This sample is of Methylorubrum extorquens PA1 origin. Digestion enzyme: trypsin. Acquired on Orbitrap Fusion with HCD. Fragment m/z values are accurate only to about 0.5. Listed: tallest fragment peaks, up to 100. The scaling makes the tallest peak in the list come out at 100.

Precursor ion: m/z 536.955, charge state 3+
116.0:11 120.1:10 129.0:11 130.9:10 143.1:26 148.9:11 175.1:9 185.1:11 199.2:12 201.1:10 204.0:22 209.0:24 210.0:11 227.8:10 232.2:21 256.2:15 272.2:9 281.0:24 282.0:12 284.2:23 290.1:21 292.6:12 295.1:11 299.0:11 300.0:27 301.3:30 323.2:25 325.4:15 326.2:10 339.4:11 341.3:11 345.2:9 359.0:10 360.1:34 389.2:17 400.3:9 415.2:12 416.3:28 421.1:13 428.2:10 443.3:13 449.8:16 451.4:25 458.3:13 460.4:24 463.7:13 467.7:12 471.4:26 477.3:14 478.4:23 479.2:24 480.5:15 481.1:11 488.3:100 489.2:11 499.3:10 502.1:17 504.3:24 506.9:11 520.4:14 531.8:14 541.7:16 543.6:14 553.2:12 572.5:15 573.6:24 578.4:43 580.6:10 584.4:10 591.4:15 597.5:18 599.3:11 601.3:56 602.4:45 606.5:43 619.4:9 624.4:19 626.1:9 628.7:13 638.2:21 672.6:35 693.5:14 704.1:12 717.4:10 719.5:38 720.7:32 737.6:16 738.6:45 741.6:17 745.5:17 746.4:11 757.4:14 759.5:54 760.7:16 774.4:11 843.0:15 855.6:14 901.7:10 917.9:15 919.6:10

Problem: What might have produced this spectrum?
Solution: EPGGPWLLSAIQQGR
Estimated probability: 99%

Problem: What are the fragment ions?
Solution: 175.1 is y1, 199.2 is a2, 232.2 is y2, 256.2 is a3, 284.2 is b3, 301.3 is y5^2+, 341.3 is b4, 360.1 is y3, 488.3 is y4, 489.2 is y4 isotope, 601.3 is y5, 624.4 is b6, 672.6 is y6, 759.5 is y7, 760.7 is y7 isotope

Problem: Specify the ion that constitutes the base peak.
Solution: For m/z 488.3, the assignment is y4: the last 4 residues (QQGR), charge 1+.

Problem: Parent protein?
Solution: Tim44-like domain-containing protein (TK0001_3621, A0A2N9ASD9), residues 310 to 324; the same sequence is also encoded elsewhere (other genes: 2).